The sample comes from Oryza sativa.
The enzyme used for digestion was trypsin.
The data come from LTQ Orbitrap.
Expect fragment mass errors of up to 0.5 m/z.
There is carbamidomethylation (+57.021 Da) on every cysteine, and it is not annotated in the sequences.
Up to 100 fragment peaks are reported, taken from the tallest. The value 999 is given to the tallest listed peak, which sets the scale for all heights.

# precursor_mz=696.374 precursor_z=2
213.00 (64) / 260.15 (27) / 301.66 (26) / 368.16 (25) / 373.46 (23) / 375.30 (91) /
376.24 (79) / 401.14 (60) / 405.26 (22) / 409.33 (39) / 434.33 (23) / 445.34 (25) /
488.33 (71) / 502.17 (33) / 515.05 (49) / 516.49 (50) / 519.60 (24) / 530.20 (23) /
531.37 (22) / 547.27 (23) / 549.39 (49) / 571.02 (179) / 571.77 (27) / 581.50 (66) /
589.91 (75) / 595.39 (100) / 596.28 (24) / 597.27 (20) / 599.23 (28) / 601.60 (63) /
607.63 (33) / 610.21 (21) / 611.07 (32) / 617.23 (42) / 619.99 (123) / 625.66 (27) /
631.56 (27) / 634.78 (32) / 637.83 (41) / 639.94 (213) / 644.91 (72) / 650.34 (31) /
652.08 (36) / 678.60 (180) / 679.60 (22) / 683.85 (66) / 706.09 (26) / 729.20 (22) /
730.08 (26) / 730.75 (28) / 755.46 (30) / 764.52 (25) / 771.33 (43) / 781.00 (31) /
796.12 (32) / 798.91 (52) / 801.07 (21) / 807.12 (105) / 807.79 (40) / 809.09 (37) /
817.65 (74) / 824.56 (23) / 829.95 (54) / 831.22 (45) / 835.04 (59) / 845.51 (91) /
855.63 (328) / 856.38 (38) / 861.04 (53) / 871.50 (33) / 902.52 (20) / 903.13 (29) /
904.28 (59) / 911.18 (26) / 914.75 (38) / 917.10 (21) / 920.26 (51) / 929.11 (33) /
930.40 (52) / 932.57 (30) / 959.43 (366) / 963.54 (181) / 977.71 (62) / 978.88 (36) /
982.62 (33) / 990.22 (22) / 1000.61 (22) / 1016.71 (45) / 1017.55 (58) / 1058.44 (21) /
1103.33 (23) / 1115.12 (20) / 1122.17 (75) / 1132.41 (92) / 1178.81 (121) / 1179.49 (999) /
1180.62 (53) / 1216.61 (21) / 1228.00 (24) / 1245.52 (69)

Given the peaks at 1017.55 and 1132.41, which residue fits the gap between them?
The interval measures 114.86 and matches aspartate (D), residue mass 115.03.

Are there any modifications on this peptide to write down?
Nope.

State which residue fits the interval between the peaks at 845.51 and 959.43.
Measured gap 113.92 versus residue mass 114.04: a match to asparagine (N).

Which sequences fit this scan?
LVGYNDEILDLK (near certain)

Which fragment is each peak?
213.00 b2, 260.15 y2, 375.30 y3, 405.26 a4, 488.33 y4, 530.20 b5-NH3, 547.27 b5, 639.94 y11²⁺, 845.51 y7, 904.28 b8, 959.43 y8, 1017.55 b9, 1132.41 b10, 1179.49 y10, 1180.62 y10 13C, 1245.52 b11

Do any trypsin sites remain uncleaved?
No missed sites.

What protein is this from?
OSJNBa0009P12.21 protein (Os04g0592700, A0A0P0WE53), residues 362 to 373.

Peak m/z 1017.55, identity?
The m/z 1017.55 peak is b9, meaning the first 9 residues (LVGYNDEIL), charge 1+.

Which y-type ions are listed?
y2, y3, y4, y7, y8, y10 and y11.